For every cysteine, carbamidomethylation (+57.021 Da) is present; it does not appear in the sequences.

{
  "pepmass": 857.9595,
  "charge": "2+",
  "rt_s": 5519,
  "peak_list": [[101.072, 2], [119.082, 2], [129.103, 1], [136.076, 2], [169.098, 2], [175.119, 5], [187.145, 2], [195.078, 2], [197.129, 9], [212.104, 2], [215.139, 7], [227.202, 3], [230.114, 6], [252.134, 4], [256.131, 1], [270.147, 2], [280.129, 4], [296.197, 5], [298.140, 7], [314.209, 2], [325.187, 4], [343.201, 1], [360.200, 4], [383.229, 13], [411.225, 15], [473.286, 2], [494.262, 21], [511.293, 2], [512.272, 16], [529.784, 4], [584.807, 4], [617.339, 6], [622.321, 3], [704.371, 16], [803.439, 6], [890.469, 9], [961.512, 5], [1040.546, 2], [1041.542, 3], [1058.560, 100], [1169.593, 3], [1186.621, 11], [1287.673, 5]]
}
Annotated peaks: y1 +R = 175.119, y3 +GQ = 360.200, y4 +L = 473.286, y6 +GS = 617.339, y7 +S = 704.371, y8 +V = 803.439, y9 +S = 890.469, y10 +A = 961.512, y11 +P = 1058.560, y11^2 = 529.784, y12 +Q = 1186.621, y13 +T = 1287.673, y11-18 = 1040.546, y11-17 = 1041.542, y12-17 = 1169.593, y12-18^2 = 584.807, b3-17 = 298.140, b4-17 = 411.225, b5-18 = 511.293, b5-17 = 512.272, a1 = 101.072, internal PA = 169.098, internal LT-28 = 187.145, internal LT-18 = 197.129, internal TQ-18 = 212.104, internal LT = 215.139, internal TQ = 230.114, internal PAS = 256.131, internal VLT-18 = 296.197, internal VLT = 314.209, internal LTQ-18 = 325.187, internal LTQ = 343.201
Call: QSVLTQPASVSGSLGQR [0.99]
Monoisotopic mass: 1713.9010 Da | Intensity explained: 82% | Backbone bonds with an ion: 11 of 16

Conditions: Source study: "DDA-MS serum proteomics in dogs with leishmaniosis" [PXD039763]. organism=Canis lupus familiaris. The sample: material: serum; extract: SCX elution 100 mM NH4HCO3. Proteolysis was carried out with trypsin. The instrument used was Q Exactive.